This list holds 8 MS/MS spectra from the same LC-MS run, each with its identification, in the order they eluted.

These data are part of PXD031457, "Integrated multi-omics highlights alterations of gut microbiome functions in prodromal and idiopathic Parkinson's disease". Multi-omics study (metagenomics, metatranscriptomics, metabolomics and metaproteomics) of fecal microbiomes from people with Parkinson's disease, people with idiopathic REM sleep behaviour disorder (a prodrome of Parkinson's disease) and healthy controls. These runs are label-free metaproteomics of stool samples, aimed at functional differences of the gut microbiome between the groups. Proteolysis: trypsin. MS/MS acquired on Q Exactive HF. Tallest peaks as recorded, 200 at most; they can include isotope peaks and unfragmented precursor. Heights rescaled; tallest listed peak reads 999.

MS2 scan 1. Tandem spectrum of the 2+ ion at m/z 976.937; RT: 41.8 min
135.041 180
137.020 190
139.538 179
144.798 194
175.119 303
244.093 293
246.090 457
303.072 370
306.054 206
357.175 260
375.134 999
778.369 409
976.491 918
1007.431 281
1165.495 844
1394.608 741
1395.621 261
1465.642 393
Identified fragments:
mz,ion
175.119,y1 +R
778.369,y7
1007.431,y9 +ND
1165.495,y11 +SA
1394.608,y13 +TQ
1465.642,y14 +A
246.090,b2 +MN
375.134,b3 +E
244.093,internal-NE
357.175,internal-NEL
1395.621,y13 iso1
Candidate: MNELATQSANDTNTTADR
Conf.: very likely

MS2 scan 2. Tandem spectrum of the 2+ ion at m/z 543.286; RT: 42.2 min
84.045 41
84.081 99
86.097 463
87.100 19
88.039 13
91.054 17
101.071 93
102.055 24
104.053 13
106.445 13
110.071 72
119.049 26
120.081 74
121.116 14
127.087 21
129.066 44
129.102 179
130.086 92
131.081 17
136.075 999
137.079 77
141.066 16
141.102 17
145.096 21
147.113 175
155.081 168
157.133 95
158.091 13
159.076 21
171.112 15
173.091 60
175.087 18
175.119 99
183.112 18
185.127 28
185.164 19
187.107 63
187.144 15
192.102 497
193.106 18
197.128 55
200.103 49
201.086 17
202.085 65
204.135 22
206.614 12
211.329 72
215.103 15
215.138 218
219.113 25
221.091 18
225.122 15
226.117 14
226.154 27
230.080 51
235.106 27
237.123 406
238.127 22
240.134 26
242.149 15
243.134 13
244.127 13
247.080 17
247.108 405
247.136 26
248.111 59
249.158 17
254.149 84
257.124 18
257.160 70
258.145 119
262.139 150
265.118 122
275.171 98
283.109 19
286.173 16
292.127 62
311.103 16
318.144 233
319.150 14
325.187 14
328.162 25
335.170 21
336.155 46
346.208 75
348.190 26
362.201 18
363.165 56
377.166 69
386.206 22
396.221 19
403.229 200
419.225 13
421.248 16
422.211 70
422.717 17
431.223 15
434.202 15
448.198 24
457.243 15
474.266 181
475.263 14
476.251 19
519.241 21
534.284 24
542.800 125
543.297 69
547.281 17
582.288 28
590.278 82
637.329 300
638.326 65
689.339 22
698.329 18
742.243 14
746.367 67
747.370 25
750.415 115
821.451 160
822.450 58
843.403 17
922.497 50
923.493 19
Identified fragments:
mz,ion
147.113,y1 +K
275.171,y2 +Q
346.208,y3 +A
403.229,y4 +G
474.266,y5 +A
637.329,y6 +Y
750.415,y7 +I
821.451,y8 +A
922.497,y9 +T
265.118,b2 +YT
336.155,b3 +A
129.102,y1-H2O
130.086,y1-NH3
257.160,y2-H2O
258.145,y2-NH3
386.206,y4-NH3
457.243,y5-NH3
247.108,b2-H2O
318.144,b3-H2O
237.123,a2
534.284,precursor-H2O 2+
129.066,internal-AG
145.096,internal-TA-CO
155.081,internal-TA-H2O
157.133,internal-AI-CO
173.091,internal-TA
185.127,internal-AI
200.103,internal-AQ
235.106,internal-YA
257.124,internal-GAQ
286.173,internal-TAI
292.127,internal-YAG
328.162,internal-AGAQ
348.190,internal-AIY
363.165,internal-YAGA
419.225,internal-AIYA
84.045,imm. Q-NH3
84.081,imm. K-NH3
86.097,imm. L/I
101.071,imm. Q
136.075,imm. Y
87.100,imm. L/I iso1
137.079,imm. Y iso1
238.127,a2 iso1
248.111,b2-H2O iso1
319.150,b3-H2O iso1
475.263,y5 iso1
638.326,y6 iso1
822.450,y8 iso1
923.493,y9 iso1
Candidate: YTAIYAGAQK
Conf.: near certain

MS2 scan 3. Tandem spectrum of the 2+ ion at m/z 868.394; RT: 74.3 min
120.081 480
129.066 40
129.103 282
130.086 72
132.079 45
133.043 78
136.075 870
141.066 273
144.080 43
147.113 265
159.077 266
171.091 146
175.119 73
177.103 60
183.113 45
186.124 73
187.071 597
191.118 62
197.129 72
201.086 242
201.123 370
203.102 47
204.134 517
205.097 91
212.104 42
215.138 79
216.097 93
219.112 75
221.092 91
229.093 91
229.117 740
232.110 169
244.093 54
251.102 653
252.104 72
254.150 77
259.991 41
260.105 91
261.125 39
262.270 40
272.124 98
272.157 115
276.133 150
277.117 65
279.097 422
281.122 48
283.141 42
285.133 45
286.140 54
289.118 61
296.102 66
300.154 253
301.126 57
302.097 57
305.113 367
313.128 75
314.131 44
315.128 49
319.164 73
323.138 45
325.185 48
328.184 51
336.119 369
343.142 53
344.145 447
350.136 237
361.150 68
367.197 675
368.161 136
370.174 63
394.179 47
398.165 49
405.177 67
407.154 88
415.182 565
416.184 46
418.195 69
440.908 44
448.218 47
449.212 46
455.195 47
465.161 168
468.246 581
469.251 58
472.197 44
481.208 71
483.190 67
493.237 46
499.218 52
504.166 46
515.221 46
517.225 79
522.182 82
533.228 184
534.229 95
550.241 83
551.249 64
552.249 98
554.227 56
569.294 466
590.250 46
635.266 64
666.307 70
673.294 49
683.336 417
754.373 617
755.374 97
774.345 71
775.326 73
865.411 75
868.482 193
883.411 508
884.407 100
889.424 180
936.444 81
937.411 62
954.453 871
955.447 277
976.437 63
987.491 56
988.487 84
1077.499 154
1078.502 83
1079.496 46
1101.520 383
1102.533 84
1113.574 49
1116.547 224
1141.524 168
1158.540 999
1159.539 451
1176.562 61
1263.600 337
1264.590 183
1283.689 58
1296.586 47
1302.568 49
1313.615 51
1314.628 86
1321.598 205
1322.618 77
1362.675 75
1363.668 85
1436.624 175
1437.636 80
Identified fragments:
mz,ion
147.113,y1 +K
204.134,y2 +G
367.197,y3 +Y
468.246,y4 +T
569.294,y5 +T
683.336,y6 +N
754.373,y7 +A
883.411,y8 +E
954.453,y9 +A
1101.520,y10 +F
1158.540,y11 +G
1321.598,y12 +Y
1436.624,y13 +D
187.071,b2 +AD
300.154,b3 +I
415.182,b4 +D
635.266,b6 +YG
129.103,y1-H2O
130.086,y1-NH3
186.124,y2-H2O
666.307,y6-NH3
865.411,y8-H2O
936.444,y9-H2O
937.411,y9-NH3
1141.524,y11-NH3
159.077,a2
272.157,a3
177.103,internal-GF-CO
191.118,internal-FA-CO
201.086,internal-AE
201.123,internal-DI-CO
203.102,internal-TT
205.097,internal-GF
216.097,internal-NT
219.112,internal-FA
221.092,internal-YG
229.117,internal-DI
251.102,internal-DY-CO
272.124,internal-AEA
276.133,internal-GFA
279.097,internal-DY
315.128,internal-EAN
336.119,internal-DYG
344.145,internal-DID
368.161,internal-YGF
405.177,internal-GFAE
416.184,internal-EANT
483.190,internal-DYGF
120.081,imm. F
136.075,imm. Y
252.104,internal-DY-CO iso1
469.251,y4 iso1
755.374,y7 iso1
884.407,y8 iso1
955.447,y9 iso1
1102.533,y10 iso1
1159.539,y11 iso1
1322.618,y12 iso1
1437.636,y13 iso1
Candidate: ADIDYGFAEANTTYGK
Conf.: near certain

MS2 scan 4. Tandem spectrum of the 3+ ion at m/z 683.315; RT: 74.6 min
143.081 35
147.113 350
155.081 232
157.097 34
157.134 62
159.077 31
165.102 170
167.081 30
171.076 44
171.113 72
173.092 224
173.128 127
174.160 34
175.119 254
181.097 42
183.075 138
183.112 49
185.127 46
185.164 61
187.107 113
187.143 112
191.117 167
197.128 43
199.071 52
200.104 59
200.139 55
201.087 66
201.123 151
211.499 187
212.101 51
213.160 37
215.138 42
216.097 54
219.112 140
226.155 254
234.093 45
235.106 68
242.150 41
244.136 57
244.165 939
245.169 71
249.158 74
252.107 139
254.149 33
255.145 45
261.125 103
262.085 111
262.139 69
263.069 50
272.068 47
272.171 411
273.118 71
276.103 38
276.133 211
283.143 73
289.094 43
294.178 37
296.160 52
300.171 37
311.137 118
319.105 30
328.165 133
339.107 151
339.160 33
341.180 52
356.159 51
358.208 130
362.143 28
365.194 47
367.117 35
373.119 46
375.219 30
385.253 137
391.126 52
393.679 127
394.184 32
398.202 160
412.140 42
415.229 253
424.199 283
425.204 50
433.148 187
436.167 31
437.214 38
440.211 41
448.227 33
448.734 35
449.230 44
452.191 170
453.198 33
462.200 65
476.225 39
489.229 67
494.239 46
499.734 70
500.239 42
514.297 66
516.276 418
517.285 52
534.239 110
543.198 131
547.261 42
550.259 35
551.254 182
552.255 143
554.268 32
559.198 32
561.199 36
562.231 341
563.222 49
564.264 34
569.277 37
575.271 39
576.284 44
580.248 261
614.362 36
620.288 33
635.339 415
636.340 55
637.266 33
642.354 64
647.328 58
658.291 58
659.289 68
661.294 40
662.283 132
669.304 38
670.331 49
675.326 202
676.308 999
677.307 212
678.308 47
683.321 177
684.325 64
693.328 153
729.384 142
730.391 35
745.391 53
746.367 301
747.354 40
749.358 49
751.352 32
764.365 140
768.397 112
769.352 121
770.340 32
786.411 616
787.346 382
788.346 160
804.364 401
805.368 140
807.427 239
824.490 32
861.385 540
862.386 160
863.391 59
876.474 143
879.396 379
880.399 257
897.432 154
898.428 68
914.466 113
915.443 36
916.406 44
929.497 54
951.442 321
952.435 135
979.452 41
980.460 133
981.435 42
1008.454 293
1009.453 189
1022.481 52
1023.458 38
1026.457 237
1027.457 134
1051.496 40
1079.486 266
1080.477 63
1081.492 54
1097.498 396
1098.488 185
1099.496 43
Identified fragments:
mz,ion
147.113,y1 +K
244.165,y2 +P
358.208,y3 +N
415.229,y4 +G
516.276,y5 +T
676.308,y6 +C[Carbamidomethyl]
804.364,y7 +Q
951.442,y8 +F
476.225,y8 2+
1022.481,y9 +A
201.087,b2 +EA
580.248,b6
693.328,b7 +L
764.365,b8 +A
879.396,b9 +D
1026.457,b10 +F
1097.498,b11 +A
226.155,y2-H2O
341.180,y3-NH3
398.202,y4-NH3
658.291,y6-H2O
659.289,y6-NH3
787.346,y7-NH3
393.679,y7-H2O 2+
669.304,y12-H2O 2+
183.075,b2-H2O
311.137,b3-H2O
562.231,b6-H2O
563.222,b6-NH3
675.326,b7-H2O
861.385,b9-H2O
1008.454,b10-H2O
1079.486,b11-H2O
173.092,a2
552.255,a6
683.321,precursor 3+
157.134,internal-LA-CO
159.077,internal-TG
185.127,internal-LA
191.117,internal-FA-CO
200.104,internal-AQ
212.101,internal-NP
219.112,internal-FA
234.093,internal-C[Carbamidomethyl]T-CO
252.107,internal-GGH
262.085,internal-C[Carbamidomethyl]T
273.118,internal-TGN
276.133,internal-FQ
289.094,internal-QC[Carbamidomethyl]
319.105,internal-C[Carbamidomethyl]TG
365.194,internal-GGHL
433.148,internal-C[Carbamidomethyl]TGN
436.167,internal-FQC[Carbamidomethyl]
437.214,internal-HLAD
494.239,internal-FAFQ
245.169,y2 iso1
394.184,y7-H2O 2+ iso1
517.285,y5 iso1
677.307,y6 iso1
678.308,y6 iso2
788.346,y7-NH3 iso1
805.368,y7 iso1
862.386,b9-H2O iso1
863.391,b9-H2O iso2
880.399,b9 iso1
952.435,y8 iso1
1009.453,b10-H2O iso1
1027.457,b10 iso1
1080.477,b11-H2O iso1
1081.492,b11-H2O iso2
1098.488,b11 iso1
1099.496,b11 iso2
Candidate: EAQGGHLADFAFQC[Carbamidomethyl]TGNPK
Conf.: near certain

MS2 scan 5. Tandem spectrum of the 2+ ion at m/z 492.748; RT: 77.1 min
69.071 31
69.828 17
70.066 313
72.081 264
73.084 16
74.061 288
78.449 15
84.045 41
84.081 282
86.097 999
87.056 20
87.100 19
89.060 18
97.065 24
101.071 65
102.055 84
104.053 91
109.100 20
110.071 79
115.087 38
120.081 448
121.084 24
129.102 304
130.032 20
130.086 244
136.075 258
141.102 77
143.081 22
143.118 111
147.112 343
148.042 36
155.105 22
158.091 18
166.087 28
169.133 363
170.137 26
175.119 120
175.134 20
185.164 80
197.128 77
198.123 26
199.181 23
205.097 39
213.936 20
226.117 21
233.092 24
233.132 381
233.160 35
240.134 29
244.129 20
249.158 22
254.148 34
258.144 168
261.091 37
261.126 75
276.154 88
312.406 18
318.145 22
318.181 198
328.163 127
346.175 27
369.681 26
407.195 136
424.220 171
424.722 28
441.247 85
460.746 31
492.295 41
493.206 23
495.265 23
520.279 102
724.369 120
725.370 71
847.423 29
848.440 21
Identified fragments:
mz,ion
147.112,y1 +K
276.154,y2 +E
407.195,y3 +M
520.279,y4 +L
724.369,y6 +GF
261.126,b2 +M[Oxidation]L
318.145,b3 +G
129.102,y1-H2O
130.086,y1-NH3
258.144,y2-H2O
197.128,b2-CH4SO
254.148,b3-CH4SO
233.132,a2
460.746,precursor-CH4SO 2+
205.097,internal-GF
233.092,internal-ME-CO
261.091,internal-ME
318.181,internal-LGF
84.045,imm. E-H2O
84.081,imm. K-NH3
86.097,imm. L/I
102.055,imm. E
104.053,imm. M
120.081,imm. F
87.100,imm. L/I iso1
121.084,imm. F iso1
725.370,y6 iso1
Candidate: M[Oxidation]LGFLMEK
Conf.: near certain

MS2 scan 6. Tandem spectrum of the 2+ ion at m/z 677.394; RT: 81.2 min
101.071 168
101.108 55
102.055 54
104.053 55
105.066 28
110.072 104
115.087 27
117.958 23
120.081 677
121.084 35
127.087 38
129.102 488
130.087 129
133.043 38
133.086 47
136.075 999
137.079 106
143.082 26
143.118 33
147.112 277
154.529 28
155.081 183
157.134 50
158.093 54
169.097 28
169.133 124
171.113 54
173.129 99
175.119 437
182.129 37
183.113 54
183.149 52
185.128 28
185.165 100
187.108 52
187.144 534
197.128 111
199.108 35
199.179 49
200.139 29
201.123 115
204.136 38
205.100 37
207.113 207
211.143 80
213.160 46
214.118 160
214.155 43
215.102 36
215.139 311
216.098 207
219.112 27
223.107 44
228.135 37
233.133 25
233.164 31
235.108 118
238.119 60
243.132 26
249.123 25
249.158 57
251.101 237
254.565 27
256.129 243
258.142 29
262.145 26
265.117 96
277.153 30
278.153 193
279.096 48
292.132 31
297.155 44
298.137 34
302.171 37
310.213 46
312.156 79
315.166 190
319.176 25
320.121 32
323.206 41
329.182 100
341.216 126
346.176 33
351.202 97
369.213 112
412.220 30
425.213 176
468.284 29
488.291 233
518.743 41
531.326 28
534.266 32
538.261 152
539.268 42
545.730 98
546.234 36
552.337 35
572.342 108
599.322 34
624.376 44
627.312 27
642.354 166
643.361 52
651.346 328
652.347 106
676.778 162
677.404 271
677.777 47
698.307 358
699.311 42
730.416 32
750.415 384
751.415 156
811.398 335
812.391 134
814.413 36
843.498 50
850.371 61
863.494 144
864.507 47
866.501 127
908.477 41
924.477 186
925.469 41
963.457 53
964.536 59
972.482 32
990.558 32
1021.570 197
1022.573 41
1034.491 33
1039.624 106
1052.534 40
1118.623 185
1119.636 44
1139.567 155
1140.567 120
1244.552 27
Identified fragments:
mz,ion
147.112,y1 +K
278.153,y2 +M
488.291,y4 +PI
730.416,y6 +LE
843.498,y7 +I
1039.624,y9 +PV
200.139,b2 +KA
315.166,b3 +D
412.220,b4 +P
624.376,b6 +VI
866.501,b8 +LE
129.102,y1-H2O
130.087,y1-NH3
599.322,y5-H2O
182.129,b2-H2O
183.113,b2-NH3
297.155,b3-H2O
298.137,b3-NH3
101.108,a1
677.404,precursor 2+
102.055,imm. E
104.053,imm. M
Candidate: KADPVILEPIMK
Conf.: very likely

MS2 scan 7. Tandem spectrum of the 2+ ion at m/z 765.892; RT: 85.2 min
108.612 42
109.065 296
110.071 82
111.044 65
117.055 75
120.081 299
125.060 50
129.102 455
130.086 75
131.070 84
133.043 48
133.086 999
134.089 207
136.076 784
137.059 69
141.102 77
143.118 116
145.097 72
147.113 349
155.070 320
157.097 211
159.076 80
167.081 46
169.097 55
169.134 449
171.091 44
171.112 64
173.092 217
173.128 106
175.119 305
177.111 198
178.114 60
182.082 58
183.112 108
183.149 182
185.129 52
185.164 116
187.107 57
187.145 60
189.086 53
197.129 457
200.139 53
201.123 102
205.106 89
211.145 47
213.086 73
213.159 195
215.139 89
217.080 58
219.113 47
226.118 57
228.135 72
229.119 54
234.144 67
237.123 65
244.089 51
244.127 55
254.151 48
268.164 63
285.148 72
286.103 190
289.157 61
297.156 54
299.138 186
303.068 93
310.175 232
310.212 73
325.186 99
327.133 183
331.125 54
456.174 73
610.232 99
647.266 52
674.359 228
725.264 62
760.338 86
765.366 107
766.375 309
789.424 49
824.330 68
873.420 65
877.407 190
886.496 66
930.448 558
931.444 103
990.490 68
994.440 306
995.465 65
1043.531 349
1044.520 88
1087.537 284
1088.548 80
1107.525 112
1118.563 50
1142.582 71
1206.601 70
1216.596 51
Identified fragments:
mz,ion
175.119,y1 +R
610.232,y5
725.264,y6 +D
824.330,y7 +V
994.440,y9 +GL
1107.525,y10 +I
1206.601,y11 +V
157.097,b2 +VG
228.135,b3 +A
325.186,b4 +P
760.338,y7-CH4SO
873.420,y8-CH4SO
930.448,y9-CH4SO
1043.531,y10-CH4SO
1142.582,y11-CH4SO
129.102,a2
200.139,a3
133.043,imm. C(cam)
931.444,y9-CH4SO iso1
1044.520,y10-CH4SO iso1
Candidate: VGAPVIGLVDC[Carbamidomethyl]AGM[Oxidation]R
Conf.: very likely

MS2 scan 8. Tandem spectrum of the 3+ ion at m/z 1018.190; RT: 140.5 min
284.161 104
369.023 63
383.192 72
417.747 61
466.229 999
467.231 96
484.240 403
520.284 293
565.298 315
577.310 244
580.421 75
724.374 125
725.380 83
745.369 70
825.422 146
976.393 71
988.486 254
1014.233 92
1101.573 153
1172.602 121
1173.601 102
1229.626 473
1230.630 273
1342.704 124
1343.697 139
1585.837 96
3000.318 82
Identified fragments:
mz,ion
520.284,y4
577.310,y5 +G
724.374,y6 +F
825.422,y7 +T
988.486,y8 +Y
1101.573,y9 +I
1172.602,y10 +A
1229.626,y11 +G
1342.704,y12 +L
1585.837,y15 +ATA
383.192,b4
484.240,b5 +T
466.229,b5-H2O
565.298,b6-H2O
467.231,b5-H2O iso1
725.380,y6 iso1
1173.601,y10 iso1
1230.630,y11 iso1
1343.697,y12 iso1
Candidate: [Gln->pyro-Glu]-QASLTVSGQLEGELAATALGAIYTFGPTFR
Conf.: very likely